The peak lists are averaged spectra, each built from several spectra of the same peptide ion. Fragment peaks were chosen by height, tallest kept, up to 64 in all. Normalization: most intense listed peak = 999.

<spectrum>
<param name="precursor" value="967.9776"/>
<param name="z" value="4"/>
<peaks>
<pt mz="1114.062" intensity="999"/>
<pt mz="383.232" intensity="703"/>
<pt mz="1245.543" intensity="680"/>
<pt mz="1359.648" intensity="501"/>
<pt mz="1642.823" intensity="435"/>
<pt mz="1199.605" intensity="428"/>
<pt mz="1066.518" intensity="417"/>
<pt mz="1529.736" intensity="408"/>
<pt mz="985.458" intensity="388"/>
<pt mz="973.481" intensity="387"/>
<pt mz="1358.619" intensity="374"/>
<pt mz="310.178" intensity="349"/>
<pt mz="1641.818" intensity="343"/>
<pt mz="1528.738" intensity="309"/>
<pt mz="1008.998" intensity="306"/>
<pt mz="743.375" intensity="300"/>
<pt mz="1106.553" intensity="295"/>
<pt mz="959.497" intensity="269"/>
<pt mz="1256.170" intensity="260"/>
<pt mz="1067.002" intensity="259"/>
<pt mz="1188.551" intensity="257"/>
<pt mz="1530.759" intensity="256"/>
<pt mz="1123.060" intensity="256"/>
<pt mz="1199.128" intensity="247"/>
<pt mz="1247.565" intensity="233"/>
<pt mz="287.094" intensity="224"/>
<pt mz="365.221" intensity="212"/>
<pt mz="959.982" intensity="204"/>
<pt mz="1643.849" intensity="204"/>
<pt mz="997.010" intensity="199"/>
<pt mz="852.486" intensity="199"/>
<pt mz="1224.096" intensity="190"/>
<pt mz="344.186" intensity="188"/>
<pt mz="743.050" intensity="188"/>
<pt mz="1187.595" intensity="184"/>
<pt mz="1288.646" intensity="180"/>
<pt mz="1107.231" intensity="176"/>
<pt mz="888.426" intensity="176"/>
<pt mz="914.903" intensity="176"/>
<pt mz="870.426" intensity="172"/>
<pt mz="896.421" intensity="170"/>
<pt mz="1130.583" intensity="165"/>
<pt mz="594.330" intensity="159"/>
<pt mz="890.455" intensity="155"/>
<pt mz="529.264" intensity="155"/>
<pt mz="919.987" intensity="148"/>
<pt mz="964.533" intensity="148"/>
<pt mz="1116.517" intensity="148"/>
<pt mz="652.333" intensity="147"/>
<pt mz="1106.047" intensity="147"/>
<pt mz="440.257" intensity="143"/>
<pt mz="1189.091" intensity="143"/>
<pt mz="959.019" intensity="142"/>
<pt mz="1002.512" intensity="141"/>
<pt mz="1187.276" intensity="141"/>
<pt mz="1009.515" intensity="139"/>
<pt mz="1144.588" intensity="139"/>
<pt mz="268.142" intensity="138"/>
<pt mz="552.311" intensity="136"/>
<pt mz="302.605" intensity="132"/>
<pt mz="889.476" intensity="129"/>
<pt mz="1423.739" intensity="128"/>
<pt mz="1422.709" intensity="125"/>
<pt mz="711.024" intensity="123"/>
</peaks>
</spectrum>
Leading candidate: E(pyro)RPGVMFADMELIGIPHTIVLGDRN(deam)LDNDDIEYK - probable
PTMs: cyclisation to pyroglutamate on E1 and deamidation on N25
Elemental formula: C170H266N44O55S2
Theoretical neutral mass: 3867.8812 Da
Matched intensity: 42%
Bonds covered: 15 of 33
Protein: Proline--tRNA ligase (proS, P16659)
Protein's organism: Escherichia coli
Residues whose order the peaks leave open: E1-R2, P3-M6, F7-A8, H17-I19, V20-D27, N28-D30, I31-E32, Y33-K34
Peak assignments: 310.178 y2 | 552.311 y4 | 896.421 y7 | 890.455 y15^2 | 711.024 y18^3 | 743.375 y19^3 | 1199.605 y21^2 | 1256.170 y22^2 | 268.142 b2 | 652.333 b6 | 870.426 b8 | 985.458 b9 | 1116.517 b10 | 1245.543 b11 | 1358.619 b12 | 1528.738 b14 | 1641.818 b15 | 1106.553 b30^3 | 1187.276 b32^3 | 1106.047 y19-NH3^2 | 1187.595 b32^3 M+1 | 1529.736 b14 M+1 | 1530.759 b14 M+2 | 1642.823 b15 M+1 | 1643.849 b15 M+2

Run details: Sample from Escherichia coli. Fragmentation: HCD.